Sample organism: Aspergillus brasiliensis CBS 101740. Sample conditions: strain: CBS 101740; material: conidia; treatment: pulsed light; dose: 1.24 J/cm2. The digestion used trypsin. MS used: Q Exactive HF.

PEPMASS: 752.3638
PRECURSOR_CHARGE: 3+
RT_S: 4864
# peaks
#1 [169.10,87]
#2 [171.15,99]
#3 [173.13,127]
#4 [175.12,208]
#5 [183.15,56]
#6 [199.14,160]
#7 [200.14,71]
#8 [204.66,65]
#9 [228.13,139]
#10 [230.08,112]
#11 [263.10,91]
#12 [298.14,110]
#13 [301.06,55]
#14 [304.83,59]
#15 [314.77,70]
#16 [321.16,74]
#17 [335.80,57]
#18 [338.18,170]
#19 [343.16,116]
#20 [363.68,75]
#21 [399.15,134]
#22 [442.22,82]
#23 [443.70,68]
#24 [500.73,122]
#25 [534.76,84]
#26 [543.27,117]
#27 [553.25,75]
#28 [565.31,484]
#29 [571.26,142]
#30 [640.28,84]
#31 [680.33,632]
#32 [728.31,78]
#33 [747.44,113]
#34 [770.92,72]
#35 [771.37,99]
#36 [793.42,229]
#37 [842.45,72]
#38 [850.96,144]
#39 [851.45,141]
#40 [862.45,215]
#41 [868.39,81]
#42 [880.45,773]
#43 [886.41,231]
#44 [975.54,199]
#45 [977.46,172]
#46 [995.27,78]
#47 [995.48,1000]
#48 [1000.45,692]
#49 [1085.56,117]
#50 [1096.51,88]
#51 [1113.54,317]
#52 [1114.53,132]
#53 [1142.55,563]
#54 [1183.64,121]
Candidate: FANHTSLDNLFDSLDNIYR
Match probability: 0.99
Mods: none; Elemental formula: C100H147N27O33; Mass error: +1.8 ppm; Intensity explained: 72%; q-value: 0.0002
Marked peaks: 995.48 is y8, 880.45 is y7, 1000.45 is b9, 680.33 is y5, 1142.55 is y9, 565.31 is y4, 1113.54 is b10, 886.41 is b8, 793.42 is y6, 862.45 is y7-H2O, 175.12 is y1, 977.46 is y8-H2O, 338.18 is y2, 571.26 is b5, 228.13 is NL internal, 500.73 is b9(2+), 343.16 is LDN internal, 230.08 is DN internal, 771.37 is b7, 263.10 is FD internal, 1096.51 is b10-NH3, 640.28 is b6-H2O, 868.39 is b8-H2O, 553.25 is b5-H2O, 321.16 is y2-NH3, 200.14 is NL-CO internal, 443.70 is b8(2+)